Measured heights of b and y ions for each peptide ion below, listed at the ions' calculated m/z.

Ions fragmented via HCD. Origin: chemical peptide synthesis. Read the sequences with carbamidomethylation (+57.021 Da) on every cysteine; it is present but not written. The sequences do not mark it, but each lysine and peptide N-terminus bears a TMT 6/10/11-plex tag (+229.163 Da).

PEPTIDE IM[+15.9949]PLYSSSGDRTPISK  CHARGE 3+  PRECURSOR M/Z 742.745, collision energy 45
343.254 (100.0) (b1)
673.445 (95.0) (y4)
463.308 (83.0) (y2)
376.276 (55.0) (y1)
465.800 (32.0) (y6++)
774.492 (28.0) (y5)
490.290 (24.0) (b2)
576.392 (21.0) (y3)
868.973 (18.0) (y14++)
595.341 (10.0) (y9++)
638.857 (9.0) (y10++)
1363.738 (9.0) (y11)
930.593 (7.0) (y6)
337.226 (6.0) (y4++)
551.825 (6.0) (y8++)
700.427 (6.0) (b4)
763.904 (6.0) (y12++)
1526.801 (5.0) (y12)
682.373 (4.0) (y11++)
820.446 (4.0) (y13++)
1850.952 (4.0) (b15)
950.522 (3.0) (b6)
587.342 (2.0) (b3)
863.490 (2.0) (b5)
1276.706 (2.0) (y10)

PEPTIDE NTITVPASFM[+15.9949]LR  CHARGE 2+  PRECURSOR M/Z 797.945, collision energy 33
758.461 (100.0) (b5)
659.393 (48.0) (b4)
344.213 (40.0) (b1)
445.261 (40.0) (b2)
558.345 (37.0) (b3)
837.429 (31.0) (y7)
175.119 (30.0) (y1)
1037.545 (14.0) (y9)
1150.629 (10.0) (y10)
926.551 (8.0) (b7)
1013.583 (8.0) (b8)
1251.677 (8.0) (y11)
1160.651 (7.0) (b9)
288.203 (6.0) (y2)

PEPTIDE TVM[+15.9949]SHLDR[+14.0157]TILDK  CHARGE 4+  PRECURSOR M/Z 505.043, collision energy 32
608.877 (100.0) (y8++)
491.303 (47.0) (y2)
552.335 (40.0) (y7++)
376.276 (27.0) (y1)
451.940 (25.0) (y9+++)
604.387 (23.0) (y3)
430.286 (20.0) (b2)
677.406 (17.0) (y9++)
494.821 (15.0) (y6++)
720.922 (14.0) (y10++)
401.210 (12.0) (b5++)
577.322 (9.0) (b3)
471.929 (8.0) (b10+++)
664.354 (8.0) (b4)
547.966 (7.0) (b12+++)
434.234 (6.0) (b9+++)
480.951 (6.0) (y10+++)
509.624 (5.0) (b11+++)
331.218 (4.0) (b1)
707.390 (4.0) (b10++)
302.697 (3.0) (y3++)
457.752 (3.0) (b6++)
650.848 (3.0) (b9++)
717.471 (3.0) (y4)
246.155 (2.0) (y2++)
400.552 (2.0) (b8+++)
515.265 (2.0) (b7++)
529.962 (2.0) (y11+++)
359.239 (1.0) (y4++)

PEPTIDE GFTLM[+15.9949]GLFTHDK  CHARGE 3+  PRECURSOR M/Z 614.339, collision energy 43
491.303 (100.0) (y2)
376.276 (93.0) (y1)
648.392 (68.0) (b4)
535.308 (64.0) (b3)
314.684 (57.0) (y3++)
628.362 (47.0) (y3)
729.409 (28.0) (y4)
852.449 (26.0) (b6)
434.260 (21.0) (b2)
365.208 (14.0) (y4++)
876.478 (14.0) (y5)
795.427 (9.0) (b5)
287.192 (8.0) (b1)
965.533 (5.0) (b7)
438.742 (4.0) (y5++)
1046.583 (3.0) (y7)
495.285 (1.0) (y6++)
523.795 (1.0) (y7++)
1112.601 (1.0) (b8)

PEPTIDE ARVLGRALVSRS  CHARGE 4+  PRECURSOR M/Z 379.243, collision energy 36
448.251 (100.0) (y4)
349.183 (86.7) (y3)
479.793 (75.5) (y9++)
423.251 (66.7) (y8++)
229.158 (52.2) (b2++)
294.866 (47.8) (b6+++)
262.151 (31.1) (y2)
529.327 (26.7) (y10++)
363.745 (24.4) (b5++)
301.207 (23.3) (b1)
418.273 (22.2) (b10+++)
561.336 (21.1) (y5)
632.373 (21.1) (y6)
356.240 (14.4) (b8+++)
335.234 (13.3) (b4++)
389.263 (10.0) (b9+++)
106.050 (8.9) (y1)
318.545 (6.7) (b7+++)
278.692 (5.6) (b3++)
533.856 (4.4) (b8++)
394.741 (3.3) (y7++)
405.254 (3.3) (y11+++)
470.307 (3.3) (b11+++)
626.906 (3.3) (b10++)
726.482 (3.3) (b5)
441.795 (2.2) (b6++)
477.314 (2.2) (b7++)
607.378 (2.2) (y11++)
583.390 (1.1) (b9++)

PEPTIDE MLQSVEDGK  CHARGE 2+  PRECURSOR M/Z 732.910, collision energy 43
361.211 (100.0) (b1)
433.297 (87.0) (y2)
474.295 (43.0) (b2)
602.353 (32.0) (b3)
689.385 (22.0) (b4)
548.324 (16.0) (y3)
376.276 (15.0) (y1)
677.367 (12.0) (y4)
863.467 (9.0) (y6)
1032.523 (8.0) (b7)
776.435 (5.0) (y5)
788.454 (5.0) (b5)
917.496 (5.0) (b6)
991.526 (2.0) (y7)
1104.610 (2.0) (y8)

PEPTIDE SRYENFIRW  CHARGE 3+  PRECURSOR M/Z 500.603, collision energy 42
440.230 (100.0) (b5++)
513.764 (44.0) (b6++)
383.208 (30.0) (b4++)
735.394 (27.0) (y5)
570.306 (24.0) (b7++)
474.282 (23.0) (y3)
237.155 (22.0) (b2++)
361.198 (22.0) (y2)
879.452 (21.0) (b5)
621.351 (20.0) (y4)
317.202 (16.0) (b1)
1027.500 (15.0) (y7)
864.436 (13.0) (y6)
1026.521 (12.0) (b6)
765.409 (7.0) (b4)
205.097 (6.0) (y1)
473.303 (4.0) (b2)
318.687 (2.0) (b3++)
636.367 (2.0) (b3)

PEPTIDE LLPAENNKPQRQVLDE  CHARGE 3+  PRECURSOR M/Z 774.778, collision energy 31
669.911 (100.0) (b8++)
456.338 (77.4) (b2)
343.254 (64.5) (b1)
933.997 (45.2) (y14++)
785.431 (25.8) (y11++)
990.539 (19.4) (y15++)
263.087 (12.9) (y2)
753.471 (12.9) (b5)
984.511 (12.9) (y8)
671.388 (9.7) (y9++)
148.060 (6.5) (y1)
376.171 (6.5) (y3)
728.409 (6.5) (y10++)
782.467 (6.5) (b10++)
974.081 (6.5) (b13++)
624.428 (3.2) (b4)

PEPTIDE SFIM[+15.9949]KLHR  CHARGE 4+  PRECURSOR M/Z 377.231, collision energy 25
464.271 (100.0) (b2)
465.281 (84.0) (y5++)
391.764 (52.0) (y4++)
577.355 (35.0) (b3)
312.178 (20.0) (y2)
425.262 (20.0) (y3)
317.202 (19.0) (b1)
175.119 (15.0) (y1)
541.328 (13.0) (b5++)
521.823 (5.0) (y6++)
156.593 (3.0) (y2++)
213.135 (3.0) (y3++)
310.523 (3.0) (y5+++)
348.218 (2.0) (y6+++)
597.870 (2.0) (b6++)
261.511 (1.0) (y4+++)

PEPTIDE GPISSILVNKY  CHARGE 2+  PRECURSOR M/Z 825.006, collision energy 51
671.393 (100.0) (b5)
287.192 (93.0) (b1)
584.361 (86.0) (b4)
653.382 (60.0) (y3)
497.328 (46.0) (b3)
784.477 (28.0) (b6)
384.244 (23.0) (b2)
539.339 (15.0) (y2)
897.561 (12.0) (b7)
752.450 (6.0) (y4)
996.629 (3.0) (b8)
865.534 (2.0) (y5)

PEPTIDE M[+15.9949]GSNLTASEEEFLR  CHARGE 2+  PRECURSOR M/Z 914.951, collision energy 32
175.119 (100.0) (y1)
1452.697 (91.0) (y13)
564.314 (59.0) (y4)
1081.516 (57.0) (y9)
435.271 (55.0) (y3)
980.468 (53.0) (y8)
693.357 (49.0) (y5)
1308.643 (35.0) (y11)
909.431 (29.0) (y7)
1194.600 (27.0) (y10)
1395.675 (23.0) (y12)
377.206 (22.0) (b1)
849.434 (17.0) (b6)
822.399 (15.0) (y6)
920.471 (15.0) (b7)
1136.546 (15.0) (b9)
635.302 (14.0) (b4)
748.386 (14.0) (b5)
1394.631 (13.0) (b11)
288.203 (9.0) (y2)
1007.503 (9.0) (b8)
1265.588 (9.0) (b10)
434.227 (6.0) (b2)
521.259 (5.0) (b3)
1541.699 (4.0) (b12)

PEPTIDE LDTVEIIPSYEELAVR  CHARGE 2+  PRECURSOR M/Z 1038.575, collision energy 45
458.281 (100.0) (b2)
787.440 (80.0) (b5)
175.119 (56.0) (y1)
559.329 (45.0) (b3)
658.397 (31.0) (b4)
343.254 (28.0) (b1)
900.524 (25.0) (b6)
587.351 (13.0) (y5)
345.224 (10.0) (y3)
1063.542 (8.0) (y9)
274.187 (7.0) (y2)
1013.608 (5.0) (b7)
716.394 (3.0) (y6)
1176.626 (3.0) (y10)
879.457 (2.0) (y7)
966.489 (2.0) (y8)
1289.710 (2.0) (y11)
1418.753 (1.0) (y12)

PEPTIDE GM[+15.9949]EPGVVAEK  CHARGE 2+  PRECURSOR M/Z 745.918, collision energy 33
928.567 (100.0) (y7)
376.276 (65.0) (y1)
563.270 (57.0) (b3)
576.355 (47.0) (y3)
675.424 (36.0) (y4)
505.318 (25.0) (y2)
915.481 (16.0) (b7)
287.192 (15.0) (b1)
1115.560 (12.0) (b9)
434.227 (11.0) (b2)
816.412 (11.0) (b6)
1057.609 (10.0) (y8)
774.492 (8.0) (y5)
831.514 (7.0) (y6)
986.518 (7.0) (b8)
717.344 (5.0) (b5)

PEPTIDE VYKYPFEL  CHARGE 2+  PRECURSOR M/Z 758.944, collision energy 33
693.397 (100.0) (b7++)
506.815 (76.0) (b4++)
628.876 (55.0) (b6++)
329.239 (44.0) (b1)
1188.650 (20.0) (y7)
505.266 (15.0) (y4)
849.560 (14.0) (b3)
1012.623 (14.0) (b4)
492.302 (13.0) (b2)
668.329 (9.0) (y5)
555.342 (8.0) (b5++)
1025.587 (8.0) (y6)
594.829 (2.0) (y7++)
408.213 (1.0) (y3)